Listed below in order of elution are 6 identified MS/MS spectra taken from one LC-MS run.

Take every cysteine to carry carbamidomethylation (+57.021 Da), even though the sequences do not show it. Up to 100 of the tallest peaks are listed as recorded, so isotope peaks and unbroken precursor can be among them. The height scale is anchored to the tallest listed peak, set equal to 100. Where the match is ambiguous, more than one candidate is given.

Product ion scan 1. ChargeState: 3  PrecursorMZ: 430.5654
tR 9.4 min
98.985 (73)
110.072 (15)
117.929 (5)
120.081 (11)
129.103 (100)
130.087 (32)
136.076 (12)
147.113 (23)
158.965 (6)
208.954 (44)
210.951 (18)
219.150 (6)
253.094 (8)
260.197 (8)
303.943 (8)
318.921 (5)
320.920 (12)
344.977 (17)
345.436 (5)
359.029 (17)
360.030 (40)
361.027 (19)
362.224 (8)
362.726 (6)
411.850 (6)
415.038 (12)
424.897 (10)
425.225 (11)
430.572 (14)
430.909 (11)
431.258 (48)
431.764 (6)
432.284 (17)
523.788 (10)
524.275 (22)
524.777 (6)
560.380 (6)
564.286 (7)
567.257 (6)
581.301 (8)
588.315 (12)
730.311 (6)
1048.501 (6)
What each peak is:
129.103: y1-H2O+
130.087: y1-NH3+
147.113: y1+
432.284: y4+
110.072: imm H
136.076: imm Y
424.897: p-NH3+++
523.788: y9++
581.301: y10++
260.197: y2+
362.224: y6++
560.380: y5+
362.726: y6++ isotope
730.311: b6+
567.257: b5+
Likeliest peptide: KDHGEYKATLK (99%)
Precursor mass error: -2.5 ppm | Explained intensity: 37% | Cleavages seen: 7 of 10 | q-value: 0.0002 | Precursor neutral mass: 1288.674 Da | Residues the ladder does not order: H3-E5, A8-T9

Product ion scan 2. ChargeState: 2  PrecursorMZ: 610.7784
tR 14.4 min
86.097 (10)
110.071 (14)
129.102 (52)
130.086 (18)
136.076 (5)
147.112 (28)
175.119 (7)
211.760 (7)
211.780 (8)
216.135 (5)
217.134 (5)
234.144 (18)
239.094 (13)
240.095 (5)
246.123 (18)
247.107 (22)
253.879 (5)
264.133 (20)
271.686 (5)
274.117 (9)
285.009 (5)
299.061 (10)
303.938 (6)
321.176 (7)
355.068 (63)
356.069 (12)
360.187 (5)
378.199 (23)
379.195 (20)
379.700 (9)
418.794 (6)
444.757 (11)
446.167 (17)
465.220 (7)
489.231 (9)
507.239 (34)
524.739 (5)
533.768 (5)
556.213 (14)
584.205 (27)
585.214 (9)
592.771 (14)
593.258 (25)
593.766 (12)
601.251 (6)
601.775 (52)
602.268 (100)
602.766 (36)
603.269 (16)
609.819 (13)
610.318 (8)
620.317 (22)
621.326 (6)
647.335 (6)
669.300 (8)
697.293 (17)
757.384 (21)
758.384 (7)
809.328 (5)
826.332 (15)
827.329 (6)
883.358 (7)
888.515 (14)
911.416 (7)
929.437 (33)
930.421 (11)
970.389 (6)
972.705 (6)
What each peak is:
602.268: p-NH3++
601.775: p-H2O++
129.102: y1-H2O+
602.766: p-NH3++ isotope
507.239: y5+
929.437: y9+
147.112: y1+
584.205: b5-NH3+
378.199: y4+
620.317: y6+
757.384: y7+
264.133: a2+
379.195: y7++
130.086: y1-NH3+
234.144: y2+
697.293: b6-NH3+
446.167: b4-H2O+
603.269: p-NH3++ 2nd isotope
826.332: b7-NH3+
110.071: imm H
86.097: imm L/I
489.231: y5-H2O+
274.117: b2-H2O+
585.214: b5-NH3+ isotope
379.700: y7++ isotope
758.384: y7+ isotope
883.358: b8-NH3+
911.416: y9-H2O+
465.220: y9++
321.176: y3+
621.326: y6+ isotope
827.329: b7-NH3+ isotope
970.389: b9-NH3+
216.135: y2-H2O+
136.076: imm Y
360.187: y4-H2O+
Likeliest peptide: QYGDHLEGSSK (99%)
Precursor mass error: -3.8 ppm | Explained intensity: 66% | Cleavages seen: 8 of 10 | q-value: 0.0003 | Precursor neutral mass: 1219.542 Da | Residues the ladder does not order: Q1-Y2, G3-D4

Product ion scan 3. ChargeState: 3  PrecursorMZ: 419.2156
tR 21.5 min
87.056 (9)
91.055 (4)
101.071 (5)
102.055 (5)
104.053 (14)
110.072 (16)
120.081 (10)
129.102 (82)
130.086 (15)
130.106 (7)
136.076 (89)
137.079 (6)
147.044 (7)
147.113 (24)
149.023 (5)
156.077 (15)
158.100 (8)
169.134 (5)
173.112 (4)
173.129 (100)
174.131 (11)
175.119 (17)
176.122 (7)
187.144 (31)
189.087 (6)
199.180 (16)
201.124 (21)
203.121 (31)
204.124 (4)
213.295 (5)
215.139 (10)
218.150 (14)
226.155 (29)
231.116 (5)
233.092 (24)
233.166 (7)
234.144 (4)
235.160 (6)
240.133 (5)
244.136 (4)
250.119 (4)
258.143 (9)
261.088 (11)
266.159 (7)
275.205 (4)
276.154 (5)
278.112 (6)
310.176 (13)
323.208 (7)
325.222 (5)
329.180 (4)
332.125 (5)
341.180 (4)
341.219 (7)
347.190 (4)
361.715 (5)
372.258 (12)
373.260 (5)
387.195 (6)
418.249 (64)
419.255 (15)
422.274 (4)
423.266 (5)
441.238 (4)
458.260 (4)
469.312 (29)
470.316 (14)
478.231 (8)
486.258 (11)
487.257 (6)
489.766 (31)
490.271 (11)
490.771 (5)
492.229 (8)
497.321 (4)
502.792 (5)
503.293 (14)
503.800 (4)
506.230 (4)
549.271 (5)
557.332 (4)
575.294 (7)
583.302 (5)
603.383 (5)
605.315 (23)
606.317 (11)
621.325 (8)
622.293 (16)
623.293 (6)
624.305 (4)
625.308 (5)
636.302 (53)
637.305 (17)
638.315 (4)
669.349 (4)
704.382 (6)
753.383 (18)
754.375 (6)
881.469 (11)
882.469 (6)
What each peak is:
136.076: imm Y
129.102: y1-H2O+
489.766: y8++
147.113: y1+
753.383: y6+
130.086: y1-NH3+
310.176: y2+
261.088: b2-NH3+
490.271: y8++ isotope
881.469: y7+
87.056: imm N
621.325: y5-NH3+
130.106: y1-H2O+ isotope
137.079: imm Y isotope
278.112: b2+
882.469: y7+ isotope
490.771: y8++ 2nd isotope
101.071: imm Q
423.266: y3+
341.180: int PKD
329.180: int SQL
250.119: a2+
441.238: y7++
Likeliest peptide: YNPKDSQLYK (99%)
Precursor mass error: +0.4 ppm | Explained intensity: 30% | Cleavages seen: 6 of 9 | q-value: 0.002 | Precursor neutral mass: 1254.625 Da | Residues the ladder does not order: Y1-N2, D5-Q7

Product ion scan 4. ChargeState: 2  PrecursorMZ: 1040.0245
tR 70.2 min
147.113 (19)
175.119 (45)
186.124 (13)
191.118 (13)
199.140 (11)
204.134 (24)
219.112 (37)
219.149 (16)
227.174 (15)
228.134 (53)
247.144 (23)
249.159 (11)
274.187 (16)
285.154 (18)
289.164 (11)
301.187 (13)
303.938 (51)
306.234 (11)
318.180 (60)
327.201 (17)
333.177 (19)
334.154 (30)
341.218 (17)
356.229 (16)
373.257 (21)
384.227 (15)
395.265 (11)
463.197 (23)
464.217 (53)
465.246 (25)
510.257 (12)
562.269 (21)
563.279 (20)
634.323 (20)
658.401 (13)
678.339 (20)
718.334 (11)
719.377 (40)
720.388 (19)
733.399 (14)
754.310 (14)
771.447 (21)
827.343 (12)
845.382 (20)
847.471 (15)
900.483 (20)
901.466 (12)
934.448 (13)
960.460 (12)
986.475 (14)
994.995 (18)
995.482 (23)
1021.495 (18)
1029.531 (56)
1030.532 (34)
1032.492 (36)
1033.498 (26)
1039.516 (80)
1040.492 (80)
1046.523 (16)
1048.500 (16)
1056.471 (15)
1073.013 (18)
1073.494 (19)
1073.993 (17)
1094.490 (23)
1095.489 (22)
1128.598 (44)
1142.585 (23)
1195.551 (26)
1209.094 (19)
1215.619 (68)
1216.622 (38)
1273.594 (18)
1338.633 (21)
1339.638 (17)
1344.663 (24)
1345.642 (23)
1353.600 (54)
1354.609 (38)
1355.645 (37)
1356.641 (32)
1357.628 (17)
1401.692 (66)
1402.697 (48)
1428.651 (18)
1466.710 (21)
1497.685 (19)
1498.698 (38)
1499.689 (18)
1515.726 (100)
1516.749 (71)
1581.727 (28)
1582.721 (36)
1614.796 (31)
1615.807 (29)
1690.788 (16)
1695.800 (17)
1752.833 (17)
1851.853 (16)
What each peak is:
1515.726: y14+
1215.619: y11+
1401.692: y13+
318.180: b3+
1029.531: y9+
1402.697: y13+ isotope
175.119: y1+
1128.598: y10+
1498.698: y14-NH3+
1216.622: y11+ isotope
219.112: b2+
1032.492: b10-H2O+
1030.532: y9+ isotope
1614.796: y15+
1615.807: y15+ isotope
1033.498: b10-H2O+ isotope
465.246: b4+
1344.663: y12+
771.447: y7+
373.257: y3+
900.483: y8+
285.154: int ANV
1499.689: y14-NH3+ isotope
356.229: y3-NH3+
274.187: y2+
191.118: a2+
Likeliest peptide: FAVFVNGESVEENANVVVR (99%)
Precursor mass error: -4.2 ppm | Explained intensity: 36% | Cleavages seen: 14 of 18 | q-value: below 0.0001 | Precursor neutral mass: 2078.034 Da | Residues the ladder does not order: F1-A2, N13-V16
Probable second peptide in the scan: GAVVGIDLGTTNSCVAVMEGK, 2+, precursor 1039.52. Ions: y1+ 147.113, y2+ 204.134, b3+ 228.134, b4+ 327.201, y3+ 333.177, y4+ 464.217, y6+ 634.323, y10+ 1094.490, b14+ 1345.642, y13+ 1353.600, y15+ 1581.727

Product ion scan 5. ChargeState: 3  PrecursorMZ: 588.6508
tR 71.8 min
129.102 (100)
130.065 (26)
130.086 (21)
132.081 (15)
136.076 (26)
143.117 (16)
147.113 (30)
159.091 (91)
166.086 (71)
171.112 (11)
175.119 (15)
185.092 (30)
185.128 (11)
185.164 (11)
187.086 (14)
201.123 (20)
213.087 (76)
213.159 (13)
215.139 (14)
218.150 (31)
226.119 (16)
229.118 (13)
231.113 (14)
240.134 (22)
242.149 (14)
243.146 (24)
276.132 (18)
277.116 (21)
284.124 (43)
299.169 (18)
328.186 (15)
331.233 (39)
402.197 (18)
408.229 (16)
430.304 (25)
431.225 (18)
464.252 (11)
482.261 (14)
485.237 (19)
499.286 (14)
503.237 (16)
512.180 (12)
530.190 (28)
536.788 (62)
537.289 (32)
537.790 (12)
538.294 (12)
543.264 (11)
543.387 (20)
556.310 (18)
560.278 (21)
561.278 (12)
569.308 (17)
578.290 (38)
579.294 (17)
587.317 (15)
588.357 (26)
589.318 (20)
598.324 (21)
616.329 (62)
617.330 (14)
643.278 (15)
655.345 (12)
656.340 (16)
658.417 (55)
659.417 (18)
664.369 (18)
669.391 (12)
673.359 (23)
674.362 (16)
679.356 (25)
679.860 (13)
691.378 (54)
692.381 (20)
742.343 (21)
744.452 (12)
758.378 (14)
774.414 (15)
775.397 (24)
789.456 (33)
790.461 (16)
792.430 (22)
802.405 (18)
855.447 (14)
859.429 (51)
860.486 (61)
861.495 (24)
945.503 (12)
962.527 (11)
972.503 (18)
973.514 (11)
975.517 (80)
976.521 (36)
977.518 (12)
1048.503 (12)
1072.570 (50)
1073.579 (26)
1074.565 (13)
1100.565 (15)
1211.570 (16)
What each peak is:
159.091: imm W
166.086: y1+
616.329: b6+
859.429: b8+
679.356: b12++
775.397: y6-NH3+
673.359: y11-NH3++
792.430: y6+
598.324: b6-H2O+
277.116: y2-NH3+
485.237: b5-H2O+
276.132: y2-H2O+
664.369: y5+
972.503: b9+
802.405: b7+
402.197: b4+
299.169: int GIQ
503.237: b5+
774.414: y6-H2O+
1100.565: b10+
617.330: b6+ isotope
499.286: int IQKE
679.860: b12++ isotope
945.503: y8-NH3+
973.514: b9+ isotope
962.527: y8+
Likeliest peptide: KSADTLWGIQKELQF (99%)
Precursor mass error: +2.9 ppm | Explained intensity: 27% | Cleavages seen: 9 of 14 | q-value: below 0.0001 | Precursor neutral mass: 1762.931 Da | Residues the ladder does not order: K1-D4, K11-E12, L13-Q14
Probable second peptide in the scan: NKFTSIPDAMDIVLAK, 3+, precursor 588.32. Ions: y1+ 147.113, y2+ 218.150, b2+ 243.146, y3+ 331.233, y4+ 430.304, y5+ 543.387, b5+ 578.290, b6+ 691.378, y7+ 789.456, y8+ 860.486, y9+ 975.517, y10+ 1072.570

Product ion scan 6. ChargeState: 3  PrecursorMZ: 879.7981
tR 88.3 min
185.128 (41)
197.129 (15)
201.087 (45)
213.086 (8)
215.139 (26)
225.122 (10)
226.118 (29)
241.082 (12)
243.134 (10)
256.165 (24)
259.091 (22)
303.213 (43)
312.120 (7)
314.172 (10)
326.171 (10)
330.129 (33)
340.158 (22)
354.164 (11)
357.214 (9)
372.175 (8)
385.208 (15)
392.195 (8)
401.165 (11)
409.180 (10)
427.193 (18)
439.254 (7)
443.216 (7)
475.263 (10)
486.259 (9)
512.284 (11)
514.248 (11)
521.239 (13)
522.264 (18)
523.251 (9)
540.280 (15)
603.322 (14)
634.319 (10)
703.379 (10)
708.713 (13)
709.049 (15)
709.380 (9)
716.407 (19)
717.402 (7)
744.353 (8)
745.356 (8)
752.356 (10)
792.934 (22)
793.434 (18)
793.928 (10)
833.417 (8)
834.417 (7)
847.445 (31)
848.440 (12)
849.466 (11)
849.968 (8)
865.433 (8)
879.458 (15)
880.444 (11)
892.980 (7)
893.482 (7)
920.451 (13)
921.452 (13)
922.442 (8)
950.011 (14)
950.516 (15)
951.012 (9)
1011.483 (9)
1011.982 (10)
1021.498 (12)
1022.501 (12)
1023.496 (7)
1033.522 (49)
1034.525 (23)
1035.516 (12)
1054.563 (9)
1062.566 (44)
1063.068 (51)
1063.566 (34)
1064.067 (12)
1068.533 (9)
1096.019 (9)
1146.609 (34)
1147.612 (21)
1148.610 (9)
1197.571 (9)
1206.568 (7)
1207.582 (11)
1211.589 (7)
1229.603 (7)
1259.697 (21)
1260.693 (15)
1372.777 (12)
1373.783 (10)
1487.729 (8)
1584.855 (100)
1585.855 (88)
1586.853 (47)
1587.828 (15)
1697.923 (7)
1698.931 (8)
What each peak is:
1584.855: y13+
1585.855: y13+ isotope
1063.068: y18++ isotope
1033.522: y8+
1586.853: y13+ 2nd isotope
201.087: int AE
1062.566: y18++
303.213: y2+
185.128: b2+
1063.566: y18++ 2nd isotope
1146.609: y9+
330.129: int AEE
847.445: y7+
226.118: int PQ
256.165: b3+
1034.525: y8+ isotope
259.091: int EE
792.934: y13++
1147.612: y9+ isotope
1259.697: y10+
716.407: y6+
427.193: int PQNS
793.434: y13++ isotope
385.208: b4+
950.516: y16++ isotope
540.280: int PQNSL
1587.828: b15-NH3+
1260.693: y10+ isotope
603.322: y5+
950.011: y16++
1372.777: y11+
1064.067: y18++ 3rd isotope
241.082: int EE-H2O
849.466: y14++
514.248: b5+
1373.783: y11+ isotope
475.263: y4+
326.171: int LPD
314.172: int LAE
1148.610: y9+ 2nd isotope
357.214: a4+
951.012: y16++ 2nd isotope
486.259: a5+
1698.931: y14+ isotope
213.086: int PD
849.968: y14++ isotope
892.980: y15++
1697.923: y14+
439.254: int LPDI
443.216: int LAEE
893.482: y15++ isotope
312.120: int AEE-H2O
Likeliest peptide: ALAEEPQNSLPDIIIWMLQGDKR (99%)
Precursor mass error: +3.5 ppm | Explained intensity: 69% | Cleavages seen: 17 of 22 | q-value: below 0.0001 | Precursor neutral mass: 2636.372 Da | Residues the ladder does not order: A1-L2, P6-Q7, P11-D12, G20-D21, K22-R23
Probable second peptide in the scan: ELEEISERLEEAGGATSAQIEMNK, 3+, precursor 878.76. Ions: b2+ 243.134, b3+ 372.175, y3+ 392.195, y4+ 521.239, y5+ 634.319, y7+ 833.417, y8+ 920.451, y9+ 1021.498

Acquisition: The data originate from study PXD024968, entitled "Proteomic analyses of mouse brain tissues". Source organism: Mus musculus. Proteolysis was carried out with trypsin. Instrument: Q Exactive HF; fragmentation: HCD.